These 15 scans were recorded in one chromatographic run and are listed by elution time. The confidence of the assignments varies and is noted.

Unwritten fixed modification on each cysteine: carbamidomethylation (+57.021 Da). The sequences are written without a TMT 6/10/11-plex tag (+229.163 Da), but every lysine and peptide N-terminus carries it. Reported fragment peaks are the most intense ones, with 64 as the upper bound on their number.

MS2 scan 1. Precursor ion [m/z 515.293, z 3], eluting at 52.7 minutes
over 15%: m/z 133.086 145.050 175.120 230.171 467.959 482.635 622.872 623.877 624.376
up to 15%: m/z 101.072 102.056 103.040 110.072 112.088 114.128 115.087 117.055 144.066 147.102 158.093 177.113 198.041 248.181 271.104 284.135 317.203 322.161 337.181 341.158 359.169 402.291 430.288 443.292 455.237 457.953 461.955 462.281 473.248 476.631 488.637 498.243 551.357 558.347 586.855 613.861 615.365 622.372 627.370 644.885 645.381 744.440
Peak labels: 175.120 is y1 +R, 317.203 is b1 +S, 430.288 is b2 +I, 558.347 is b3 +Q, 645.381 is b4 +S, 551.357 is b6++ +VK, 158.093 is y1-NH3, 627.370 is b4-H2O, 402.291 is a2, 482.635 is precursor-H3PO4+++, 101.072 is imm(Q), 112.088 is imm(R-NH3), 230.171 is cleaved tag
Peptide call: SIQSVKTS(+79.97)R (favoured, 75%) or SIQSVKT(+79.97)SR (outside chance, 20%)
Positional isomers that this scan does not fully resolve.

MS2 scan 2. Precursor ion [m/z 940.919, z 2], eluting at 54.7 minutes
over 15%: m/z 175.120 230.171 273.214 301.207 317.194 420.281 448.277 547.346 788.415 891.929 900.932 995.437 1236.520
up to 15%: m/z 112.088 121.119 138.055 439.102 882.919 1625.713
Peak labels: 175.120 is y1 +R, 317.194 is y3 +AA, 995.437 is y11, 301.207 is b1 +A, 448.277 is b2 +F, 547.346 is b3 +V, 1236.520 is y14-H3PO4, 788.415 is b6-H3PO4, 273.214 is a1, 420.281 is a2, 891.929 is precursor-H3PO4++, 112.088 is imm(R-NH3), 230.171 is cleaved tag
Peptide call: AFVGS(+79.97)DSGSSSTGDAAR (probable, 90%)
Modified residues: phosphorylation on S5 | Share of listed intensity explained: 85% | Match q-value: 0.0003

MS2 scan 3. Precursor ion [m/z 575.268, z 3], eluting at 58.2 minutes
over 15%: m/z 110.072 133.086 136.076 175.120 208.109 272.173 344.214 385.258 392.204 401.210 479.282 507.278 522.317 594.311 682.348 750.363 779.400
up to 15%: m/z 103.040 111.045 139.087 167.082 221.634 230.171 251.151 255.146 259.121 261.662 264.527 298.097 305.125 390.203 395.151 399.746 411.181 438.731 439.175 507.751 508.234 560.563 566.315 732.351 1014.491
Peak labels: 175.120 is y1 +R, 272.173 is y2 +P, 385.258 is y3 +L, 522.317 is y4 +H, 261.662 is y4++, 682.348 is y5 +C, 779.400 is y6 +P, 390.203 is y6++, 438.731 is y7++ +P, 344.214 is b1 +N, 507.278 is b2 +Y, 594.311 is b3 +S, 255.146 is y2-NH3, 750.363 is b5-H3PO4, 479.282 is a2, 566.315 is a3, 251.151 is int. HL, 298.097 is int. CH, 395.151 is int. PCH, 411.181 is int. CHL, 508.234 is int. PCHL, 110.072 is imm(H), 136.076 is imm(Y), 230.171 is cleaved tag
Peptide call: NYSSS(+79.97)PPCHLPR (probable, 85%) or NYSS(+79.97)SPPCHLPR (outside chance, 10%)
Positional isomers that this scan does not fully resolve.
Modified residues: phosphorylation on S5 | Share of listed intensity explained: 67%

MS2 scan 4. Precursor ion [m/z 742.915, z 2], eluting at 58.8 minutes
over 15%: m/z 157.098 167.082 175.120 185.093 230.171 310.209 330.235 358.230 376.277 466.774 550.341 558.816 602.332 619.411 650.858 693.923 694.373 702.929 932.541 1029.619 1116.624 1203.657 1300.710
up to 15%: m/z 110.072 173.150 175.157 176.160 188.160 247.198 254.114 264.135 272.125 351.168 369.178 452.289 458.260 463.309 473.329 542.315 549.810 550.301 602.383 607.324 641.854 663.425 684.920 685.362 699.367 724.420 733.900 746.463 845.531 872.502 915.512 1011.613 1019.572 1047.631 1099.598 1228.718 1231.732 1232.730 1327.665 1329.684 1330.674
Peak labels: 376.277 is y1 +K, 463.309 is y2 +S, 550.341 is y3 +S, 663.425 is y4 +I, 358.230 is b1 +Q, 542.315 is b3 +PS, 746.463 is y5-H3PO4, 845.531 is y6-H3PO4, 1029.619 is y8-H3PO4, 724.420 is b5-H3PO4, 330.235 is a1, 693.923 is precursor-H3PO4++, 733.900 is precursor-H2O++, 230.171 is cleaved tag
Peptide call: QPSVT(+79.97)ISSK (secure, 99%)
Modified residues: phosphorylation on T5 | Share of listed intensity explained: 33% | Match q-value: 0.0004

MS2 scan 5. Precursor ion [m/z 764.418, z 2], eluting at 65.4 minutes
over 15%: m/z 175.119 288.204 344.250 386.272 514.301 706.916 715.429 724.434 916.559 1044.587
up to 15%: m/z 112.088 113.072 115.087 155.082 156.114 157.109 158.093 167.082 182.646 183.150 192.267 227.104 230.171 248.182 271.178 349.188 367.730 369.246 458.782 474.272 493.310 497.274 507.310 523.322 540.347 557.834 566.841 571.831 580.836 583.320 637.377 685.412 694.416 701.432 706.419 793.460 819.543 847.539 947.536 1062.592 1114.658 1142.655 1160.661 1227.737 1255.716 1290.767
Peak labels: 175.119 is y1 +R, 288.204 is y2 +I, 514.301 is y4 +PE, 386.272 is b1 +R, 540.347 is b3 +PG, 367.730 is b5++ +PP, 847.539 is b6 +L, 157.109 is y1-H2O, 158.093 is y1-NH3, 271.178 is y2-NH3, 497.274 is y4-NH3, 583.320 is y5-H3PO4, 793.460 is y7-H3PO4, 947.536 is y9-H3PO4, 474.272 is y9-H3PO4++, 1044.587 is y10-H3PO4, 523.322 is b3-NH3, 916.559 is b7-H3PO4, 458.782 is b7-H3PO4++, 507.310 is b8-H3PO4++, 1142.655 is b9-H3PO4, 571.831 is b9-H3PO4++, 819.543 is a6, 715.429 is precursor-H3PO4++, 155.082 is int. PG, 227.104 is int. PE, 349.188 is int. PGPP, 112.088 is imm(R-NH3), 230.171 is cleaved tag
Peptide call: RPGPPLS(+79.97)PEIR (secure, 99%)
Modified residues: phosphorylation on S7 | Share of listed intensity explained: 64% | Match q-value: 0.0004

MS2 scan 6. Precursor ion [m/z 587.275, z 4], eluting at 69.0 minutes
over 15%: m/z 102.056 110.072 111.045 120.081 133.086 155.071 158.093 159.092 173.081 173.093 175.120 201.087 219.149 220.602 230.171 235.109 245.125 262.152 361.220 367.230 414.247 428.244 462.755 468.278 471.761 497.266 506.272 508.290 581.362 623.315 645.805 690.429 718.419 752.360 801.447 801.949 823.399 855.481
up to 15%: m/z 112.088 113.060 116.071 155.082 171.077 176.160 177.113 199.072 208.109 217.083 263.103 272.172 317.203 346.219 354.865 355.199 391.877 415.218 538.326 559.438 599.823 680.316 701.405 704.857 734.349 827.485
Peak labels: 175.120 is y1 +R, 262.152 is y2 +S, 361.220 is y3 +V, 508.290 is y4 +F, 623.315 is y5 +D, 752.360 is y6 +E, 823.399 is y7 +A, 367.230 is b1 +H, 468.278 is b2 +T, 581.362 is b3 +L, 718.419 is b4 +H, 855.481 is b5 +H, 428.244 is b5++, 471.761 is b6++ +S, 158.093 is y1-NH3, 245.125 is y2-NH3, 734.349 is y6-H2O, 462.755 is b6-H2O++, 506.272 is b7-H3PO4++, 690.429 is a4, 827.485 is a5, 173.093 is int. EA-CO, 199.072 is int. SE-H2O, 201.087 is int. EA, 217.083 is int. SE, 235.109 is int. DF-CO, 263.103 is int. DF, 102.056 is imm(E), 110.072 is imm(H), 112.088 is imm(R-NH3), 120.081 is imm(F), 230.171 is cleaved tag
Peptide call: HTLHHSS(+79.97)PTSEAEDFVSR (favoured, 75%) or HTLHHS(+79.97)SPTSEAEDFVSR (outside chance, 20%)
Positional isomers that this scan does not fully resolve.

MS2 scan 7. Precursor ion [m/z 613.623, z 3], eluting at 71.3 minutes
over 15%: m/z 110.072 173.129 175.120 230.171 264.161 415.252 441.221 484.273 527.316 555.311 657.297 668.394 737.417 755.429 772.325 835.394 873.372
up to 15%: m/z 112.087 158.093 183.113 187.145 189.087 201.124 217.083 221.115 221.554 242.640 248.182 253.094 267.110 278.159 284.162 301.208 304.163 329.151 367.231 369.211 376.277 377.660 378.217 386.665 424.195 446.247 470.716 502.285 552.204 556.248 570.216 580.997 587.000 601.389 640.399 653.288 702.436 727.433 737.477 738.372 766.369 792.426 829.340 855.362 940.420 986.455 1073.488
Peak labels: 175.120 is y1 +R, 304.163 is y2 +E, 441.221 is y3 +H, 221.115 is y3++, 556.248 is y4 +D, 657.297 is y5 +T, 329.151 is y5++, 772.325 is y6 +D, 386.665 is y6++, 873.372 is y7 +T, 986.455 is y8 +L, 1073.488 is y9 +S, 301.208 is b1 +A, 415.252 is b2 +N, 653.288 is b4 +S(+79.97)A, 766.369 is b5 +L, 158.093 is y1-NH3, 424.195 is y3-NH3, 377.660 is y6-H2O++, 855.362 is y7-H2O, 484.273 is b3-H3PO4, 555.311 is b4-H3PO4, 668.394 is b5-H3PO4, 755.429 is b6-H3PO4, 835.394 is b6-H2O, 738.372 is a5, 173.129 is int. LS-CO, 183.113 is int. LS-H2O, 189.087 is int. TD-CO, 201.124 is int. LS, 217.083 is int. TD, 253.094 is int. DH, 267.110 is int. HE, 110.072 is imm(H), 112.087 is imm(R-NH3), 230.171 is cleaved tag
Peptide call: ANS(+79.97)ALSLTDTDHER (secure, 99%)
Modified residues: phosphorylation on S3 | Share of listed intensity explained: 77% | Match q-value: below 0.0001

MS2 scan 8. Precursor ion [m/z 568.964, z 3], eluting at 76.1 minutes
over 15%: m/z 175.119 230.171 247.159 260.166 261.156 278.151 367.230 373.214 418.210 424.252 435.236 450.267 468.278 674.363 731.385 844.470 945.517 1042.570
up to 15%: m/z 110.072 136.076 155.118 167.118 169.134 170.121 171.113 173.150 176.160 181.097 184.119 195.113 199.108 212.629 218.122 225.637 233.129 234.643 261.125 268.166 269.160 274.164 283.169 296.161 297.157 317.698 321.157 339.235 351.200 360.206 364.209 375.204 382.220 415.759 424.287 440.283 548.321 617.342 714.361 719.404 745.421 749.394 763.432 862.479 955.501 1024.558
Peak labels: 175.119 is y1 +R, 435.236 is y3 +PY, 218.122 is y3++, 548.321 is y4 +L, 367.230 is b1 +H, 184.119 is b1++, 468.278 is b2 +T, 234.643 is b2++, 283.169 is b3++ +P, 763.432 is b5 +PT, 382.220 is b5++, 321.157 is y2-NH3, 418.210 is y3-NH3, 617.342 is y5-H3PO4, 674.363 is y6-H3PO4, 731.385 is y7-H3PO4, 844.470 is y8-H3PO4, 945.517 is y9-H3PO4, 1042.570 is y10-H3PO4, 450.267 is b2-H2O, 225.637 is b2-H2O++, 274.164 is b3-H2O++, 745.421 is b5-H2O, 373.214 is b5-H2O++, 339.235 is a1, 440.283 is a2, 167.118 is int. PP-CO, 171.113 is int. IG, 181.097 is int. TP-H2O, 195.113 is int. PP, 199.108 is int. TP, 233.129 is int. PY-CO, 261.125 is int. PY, 278.151 is int. TPP-H2O, 296.161 is int. TPP, 110.072 is imm(H), 136.076 is imm(Y), 230.171 is cleaved tag
Peptide call: HTPPTIGGS(+79.97)LPYR (secure, 99%)
Modified residues: phosphorylation on S9 | Share of listed intensity explained: 69% | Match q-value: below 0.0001

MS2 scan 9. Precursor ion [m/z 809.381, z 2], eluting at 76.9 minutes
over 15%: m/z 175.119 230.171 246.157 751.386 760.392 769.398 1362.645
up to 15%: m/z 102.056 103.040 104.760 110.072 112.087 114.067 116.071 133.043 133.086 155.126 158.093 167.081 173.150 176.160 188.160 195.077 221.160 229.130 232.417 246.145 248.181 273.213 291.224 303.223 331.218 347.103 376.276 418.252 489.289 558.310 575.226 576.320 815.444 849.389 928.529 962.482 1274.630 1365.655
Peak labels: 175.119 is y1 +R, 246.157 is y2 +A, 849.389 is y8, 962.482 is y9 +I, 331.218 is b1 +T, 418.252 is b2 +S, 489.289 is b3 +A, 158.093 is y1-NH3, 229.130 is y2-NH3, 575.226 is y5-NH3, 558.310 is b4-H3PO4, 815.444 is b7-H3PO4, 928.529 is b8-H3PO4, 1274.630 is b11-H3PO4, 303.223 is a1, 760.392 is precursor-H3PO4++, 347.103 is int. CAD, 112.087 is imm(R-NH3), 133.043 is imm(C(cam)), 230.171 is cleaved tag
Peptide call: TSAS(+79.97)IGSLCADAR (probable, 95%)
Modified residues: phosphorylation on S4 | Share of listed intensity explained: 64% | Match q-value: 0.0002

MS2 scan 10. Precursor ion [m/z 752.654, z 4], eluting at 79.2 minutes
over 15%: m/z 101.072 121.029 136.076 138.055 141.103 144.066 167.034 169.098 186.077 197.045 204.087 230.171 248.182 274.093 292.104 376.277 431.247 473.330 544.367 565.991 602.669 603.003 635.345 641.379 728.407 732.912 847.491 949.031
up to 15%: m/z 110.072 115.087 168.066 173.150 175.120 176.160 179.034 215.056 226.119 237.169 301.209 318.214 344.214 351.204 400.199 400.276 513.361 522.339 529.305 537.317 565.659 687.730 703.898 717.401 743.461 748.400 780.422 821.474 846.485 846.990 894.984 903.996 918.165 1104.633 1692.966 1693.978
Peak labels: 376.277 is y1 +K, 473.330 is y2 +P, 237.169 is y2++, 544.367 is y3 +A, 743.461 is y5 +AQ, 1104.633 is y8 +PTY, 748.400 is y11++ +PLT(+79.97), 344.214 is b1 +N, 431.247 is b2 +S, 641.379 is b4 +PL, 529.305 is b7++ +PYR, 635.345 is b9++ +PD, 101.072 is imm(Q), 136.076 is imm(Y), 230.171 is cleaved tag
Peptide call: NSPLPYRPDSRPLT(+79.97)PTYAQAPK (favoured, 75%) or NSPLPYRPDS(+79.97)RPLTPTYAQAPK (outside chance, 15%) or NSPLPYRPDSRPLTPTY(+79.97)AQAPK (outside chance, 5%)
Positional isomers that this scan does not fully resolve.

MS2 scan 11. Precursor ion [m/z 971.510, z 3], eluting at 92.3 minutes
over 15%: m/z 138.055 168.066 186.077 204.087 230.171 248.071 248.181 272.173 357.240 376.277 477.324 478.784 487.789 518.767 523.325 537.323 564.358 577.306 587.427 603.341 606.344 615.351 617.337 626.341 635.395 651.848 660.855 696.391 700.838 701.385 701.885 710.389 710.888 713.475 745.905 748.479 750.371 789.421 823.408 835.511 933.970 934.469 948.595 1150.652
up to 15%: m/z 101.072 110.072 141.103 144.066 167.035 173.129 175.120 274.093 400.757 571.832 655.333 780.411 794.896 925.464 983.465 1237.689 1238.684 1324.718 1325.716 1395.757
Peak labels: 376.277 is y1 +K, 477.324 is y2 +T, 564.358 is y3 +S, 635.395 is y4 +A, 748.479 is y5 +L, 835.511 is y6 +S, 948.595 is y7 +I, 1150.652 is y9 +SD, 1237.689 is y10 +S, 1324.718 is y11 +S, 1395.757 is y12 +A, 587.427 is b1 +K, 794.896 is b11++, 713.475 is b3-H3PO4, 357.240 is b3-H3PO4++, 400.757 is b4-H3PO4++, 487.789 is b6-H3PO4++, 537.323 is b7-H3PO4++, 577.306 is b7-H2O++, 617.337 is b8-H3PO4++, 660.855 is b9-H3PO4++, 700.838 is b9-H2O++, 710.389 is b10-H3PO4++, 750.371 is b10-H2O++, 745.905 is b11-H3PO4++, 789.421 is b12-H3PO4++, 933.970 is b15-H3PO4++, 248.071 is int. CS, 230.171 is cleaved tag, 710.888 is b10-H3PO4++ iso1, 934.469 is b15-H3PO4++ iso1, 1238.684 is y10 iso1, 1325.716 is y11 iso1
Peptide call: KGS(+79.97)SSSVCSVASSSDISLASTK (probable, 90%) or KGSS(+79.97)SSVCSVASSSDISLASTK (outside chance, 5%)
Positional isomers that this scan does not fully resolve.
Modified residues: phosphorylation on S3 | Share of listed intensity explained: 67%

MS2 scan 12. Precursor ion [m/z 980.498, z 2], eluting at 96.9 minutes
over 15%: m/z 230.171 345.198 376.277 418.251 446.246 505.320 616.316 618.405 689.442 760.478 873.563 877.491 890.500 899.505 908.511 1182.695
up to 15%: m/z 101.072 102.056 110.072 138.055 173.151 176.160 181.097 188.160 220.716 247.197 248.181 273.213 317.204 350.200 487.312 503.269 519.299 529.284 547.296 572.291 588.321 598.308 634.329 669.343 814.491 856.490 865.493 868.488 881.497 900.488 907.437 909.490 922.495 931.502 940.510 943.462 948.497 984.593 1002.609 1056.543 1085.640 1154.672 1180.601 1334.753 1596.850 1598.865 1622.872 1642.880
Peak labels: 376.277 is y1 +K, 505.320 is y2 +E, 618.405 is y3 +L, 689.442 is y4 +A, 760.478 is y5 +A, 873.563 is y6 +L, 1002.609 is y7 +E, 345.198 is b1 +D, 446.246 is b2 +T, 547.296 is b3 +T, 487.312 is y2-H2O, 984.593 is y7-H2O, 1085.640 is y8-CH4SO, 1182.695 is y9-CH4SO, 529.284 is b3-H2O, 616.316 is b4-H3PO4, 317.204 is a1, 418.251 is a2, 519.299 is a3, 931.502 is precursor-H3PO4++, 948.497 is precursor-CH4SO++, 102.056 is imm(E), 230.171 is cleaved tag
Peptide call: DTTS(+79.97)PM(+15.99)ELAALEK (secure, 98%)
Modified residues: phosphorylation on S4 and oxidation on M6 | Share of listed intensity explained: 57% | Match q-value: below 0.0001

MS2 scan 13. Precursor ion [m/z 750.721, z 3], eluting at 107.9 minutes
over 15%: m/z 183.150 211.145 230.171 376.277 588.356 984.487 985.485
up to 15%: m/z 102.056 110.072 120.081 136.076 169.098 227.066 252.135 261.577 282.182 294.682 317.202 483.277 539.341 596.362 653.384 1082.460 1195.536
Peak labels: 376.277 is y1 +K, 588.356 is y3 +PD, 294.682 is y3++, 317.202 is b1 +S, 1082.460 is b8, 1195.536 is b9 +L, 483.277 is b3-H3PO4, 596.362 is b4-H3PO4, 653.384 is b5-H3PO4, 984.487 is b8-H3PO4, 183.150 is int. LP-CO, 211.145 is int. LP, 282.182 is int. PLA, 102.056 is imm(E), 230.171 is cleaved tag, 985.485 is b8-H3PO4 iso1
Peptide call: SPS(+79.97)LGSEDLPLAADPDK (probable, 85%) or S(+79.97)PSLGSEDLPLAADPDK (outside chance, 10%)
Positional isomers that this scan does not fully resolve.
Modified residues: phosphorylation on S3 | Share of listed intensity explained: 88% | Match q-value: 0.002

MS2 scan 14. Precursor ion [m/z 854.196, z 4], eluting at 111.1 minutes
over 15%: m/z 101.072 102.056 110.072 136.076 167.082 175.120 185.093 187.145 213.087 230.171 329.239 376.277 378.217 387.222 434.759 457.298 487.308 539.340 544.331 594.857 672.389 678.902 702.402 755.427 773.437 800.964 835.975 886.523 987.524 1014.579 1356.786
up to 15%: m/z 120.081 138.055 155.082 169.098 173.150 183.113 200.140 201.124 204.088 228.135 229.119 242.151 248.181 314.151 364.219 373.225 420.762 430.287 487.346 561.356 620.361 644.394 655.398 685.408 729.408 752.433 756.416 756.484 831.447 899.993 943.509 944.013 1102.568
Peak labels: 376.277 is y1 +K, 539.340 is y2 +Y, 702.402 is y3 +Y, 831.447 is y4 +E, 594.857 is y5++ +K, 1356.786 is y7 +PA, 678.902 is y7++, 752.433 is y8++ +F, 800.964 is y9++ +P, 329.239 is b1 +V, 430.287 is b2 +T, 487.308 is b3 +G, 544.331 is b4 +G, 672.389 is b5 +Q, 773.437 is b6 +T, 886.523 is b7 +I, 1014.579 is b8 +Q, 899.993 is y11-H3PO4++, 943.509 is y12-H3PO4++, 755.427 is b6-H2O, 756.416 is b6-NH3, 644.394 is a5, 169.098 is int. PA, 200.140 is int. QV-CO, 201.124 is int. VE-CO, 228.135 is int. QV, 229.119 is int. VE, 242.151 is int. IQ, 655.398 is int. PAKE, 101.072 is imm(Q), 102.056 is imm(E), 120.081 is imm(F), 136.076 is imm(Y), 230.171 is cleaved tag
Peptide call: VTGGQTIQVETSSES(+79.97)PFPAKEYYK (probable, 95%)
Modified residues: phosphorylation on S15 | Share of listed intensity explained: 68%

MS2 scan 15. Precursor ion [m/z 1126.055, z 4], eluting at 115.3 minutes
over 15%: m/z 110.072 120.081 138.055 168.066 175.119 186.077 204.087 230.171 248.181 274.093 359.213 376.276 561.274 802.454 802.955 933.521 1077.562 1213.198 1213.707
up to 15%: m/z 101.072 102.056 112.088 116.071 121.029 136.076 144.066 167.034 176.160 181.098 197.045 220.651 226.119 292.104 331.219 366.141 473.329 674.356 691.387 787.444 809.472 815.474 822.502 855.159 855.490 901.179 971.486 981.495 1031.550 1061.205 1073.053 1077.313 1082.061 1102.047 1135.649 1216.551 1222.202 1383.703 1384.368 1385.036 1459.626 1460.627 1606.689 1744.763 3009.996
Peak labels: 175.119 is y1 +R, 691.387 is y5, 933.521 is y7 +IE, 802.454 is y11++, 359.213 is b1 +E, 561.274 is b3 +SD, 674.356 is b4 +I, 787.444 is b5 +L, 1213.198 is y17-H3PO4++, 971.486 is b7-H3PO4, 1459.626 is b11-H3PO4, 1606.689 is b12-H3PO4, 331.219 is a1, 101.072 is imm(Q), 102.056 is imm(E), 110.072 is imm(H), 112.088 is imm(R-NH3), 120.081 is imm(F), 230.171 is cleaved tag, 802.955 is y11++ iso1, 1213.707 is y17-H3PO4++ iso1, 1460.627 is b11-H3PO4 iso1
Peptide call: ESDILS(+79.97)DEDEDFHHPLKQGS(+79.97)PTKDIEIQFQR (probable, 90%)
Modified residues: phosphorylation on S6 and phosphorylation on S20 | Share of listed intensity explained: 43% | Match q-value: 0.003

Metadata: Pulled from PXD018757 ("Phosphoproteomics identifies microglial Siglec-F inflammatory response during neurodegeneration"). Sample from Mus musculus. Experimental condition: method: TMT labelled, phosphopeptide enrichment, LC-MS/MS. Proteins were digested with trypsin. MS2 fragmentation method: HCD.